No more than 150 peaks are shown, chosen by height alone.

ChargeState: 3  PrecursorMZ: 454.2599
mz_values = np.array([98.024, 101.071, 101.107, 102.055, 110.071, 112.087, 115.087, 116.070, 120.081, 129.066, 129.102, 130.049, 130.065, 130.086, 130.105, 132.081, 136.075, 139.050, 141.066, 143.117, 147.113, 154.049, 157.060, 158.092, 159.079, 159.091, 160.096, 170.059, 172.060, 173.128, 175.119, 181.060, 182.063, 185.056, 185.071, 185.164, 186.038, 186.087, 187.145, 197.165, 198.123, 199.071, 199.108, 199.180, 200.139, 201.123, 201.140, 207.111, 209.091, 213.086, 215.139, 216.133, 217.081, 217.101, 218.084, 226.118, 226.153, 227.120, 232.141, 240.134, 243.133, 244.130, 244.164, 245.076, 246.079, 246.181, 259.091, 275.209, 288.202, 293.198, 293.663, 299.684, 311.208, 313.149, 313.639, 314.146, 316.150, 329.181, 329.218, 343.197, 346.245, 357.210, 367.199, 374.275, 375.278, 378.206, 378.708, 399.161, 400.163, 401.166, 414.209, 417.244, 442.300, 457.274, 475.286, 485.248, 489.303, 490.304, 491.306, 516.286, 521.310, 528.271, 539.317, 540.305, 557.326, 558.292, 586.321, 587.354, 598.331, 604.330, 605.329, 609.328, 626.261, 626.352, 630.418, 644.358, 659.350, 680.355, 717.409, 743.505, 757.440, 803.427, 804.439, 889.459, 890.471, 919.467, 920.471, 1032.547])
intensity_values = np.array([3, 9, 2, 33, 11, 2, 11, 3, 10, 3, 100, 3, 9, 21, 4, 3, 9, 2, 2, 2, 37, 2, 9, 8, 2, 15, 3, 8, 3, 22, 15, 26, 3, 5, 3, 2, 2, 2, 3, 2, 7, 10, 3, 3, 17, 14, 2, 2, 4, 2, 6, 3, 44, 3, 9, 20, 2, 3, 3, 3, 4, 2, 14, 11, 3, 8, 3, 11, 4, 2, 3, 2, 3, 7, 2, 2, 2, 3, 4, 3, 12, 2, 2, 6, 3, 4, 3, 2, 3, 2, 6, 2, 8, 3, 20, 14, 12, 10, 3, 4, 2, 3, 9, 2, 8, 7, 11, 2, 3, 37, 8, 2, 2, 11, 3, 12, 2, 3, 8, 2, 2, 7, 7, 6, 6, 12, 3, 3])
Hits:
1) KSLLN[+0.9840]SLEEAKK (0.99)
Modified residues: deamidation on N5 | Molecular formula: C59H105N15O21 | Calculated mass: 1359.7609 Da | Explained intensity: 41% | Backbone bonds with an ion: 10 of 11 | Order taken from the database: K1-S2
Ion assignments: y1 = 147.113, y2 = 275.209, y3 = 346.245, y4 = 475.286, y5 = 604.330, y6 = 717.409, y8 = 919.467, y9 = 1032.547, b2 = 216.133, b3 = 329.218, b4 = 442.300, b5 = 557.326, b6 = 644.358, b7 = 757.440, y1-18 = 129.102, y1-17 = 130.086, y4-18 = 457.274, y5-18 = 586.321, y5-18^2+ = 293.663, b2-18 = 198.123, b2-17 = 199.108, b3-18 = 311.208, b5-18 = 539.317, b5-17 = 540.305, b6-18 = 626.352, a1 = 101.107, internal LN[+0.9840]S = 316.150, internal EAK = 329.181, immonium E = 102.055, y5 M+1 = 605.329, y8 M+1 = 920.471

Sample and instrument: Digestion of the proteins employed trypsin. Instrument: Q Exactive Plus.